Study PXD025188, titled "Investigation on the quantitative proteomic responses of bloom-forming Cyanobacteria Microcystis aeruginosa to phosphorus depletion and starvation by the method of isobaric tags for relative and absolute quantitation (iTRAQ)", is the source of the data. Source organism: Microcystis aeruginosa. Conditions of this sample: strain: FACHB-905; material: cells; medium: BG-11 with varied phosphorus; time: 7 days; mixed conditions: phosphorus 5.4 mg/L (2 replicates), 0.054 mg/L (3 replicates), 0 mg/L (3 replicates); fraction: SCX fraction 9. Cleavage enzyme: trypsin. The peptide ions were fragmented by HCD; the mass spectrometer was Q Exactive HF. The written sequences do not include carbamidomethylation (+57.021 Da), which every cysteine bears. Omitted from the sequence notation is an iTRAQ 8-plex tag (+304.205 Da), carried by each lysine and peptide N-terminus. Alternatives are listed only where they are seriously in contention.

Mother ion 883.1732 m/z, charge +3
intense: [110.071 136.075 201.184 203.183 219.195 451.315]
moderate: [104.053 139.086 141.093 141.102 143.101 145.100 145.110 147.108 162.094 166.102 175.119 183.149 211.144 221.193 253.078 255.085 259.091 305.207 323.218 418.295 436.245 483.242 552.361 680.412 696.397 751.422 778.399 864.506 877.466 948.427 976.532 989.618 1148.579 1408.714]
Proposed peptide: CALEVVDGLFLHPLVGATK - probable, 90%
Mods: only the fixed ones
Chemical formula: C107[13C]14H199N29[15N]2O32S
Calculated monoisotopic mass: 2646.5029 Da
Mass error: -1.9 ppm
Explained intensity: 33%
Bond coverage: 8 of 18
Protein: Sulfate adenylyltransferase (sat, B0JW81)
Species: Microcystis aeruginosa
Neutral mass: 2646.498 Da
Residues the ladder does not order: C1-E4, D7-G8, L9-H12, P13-V15, G16-A17
Ions assigned: imm(H) (110.071) | cleaved tag (305.207) | y1 (451.315) | y2 (552.361) | y4 (680.412) | b4 (778.399) | b5 (877.466) | b6 (976.532) | y7 (989.618) | b8 (1148.579)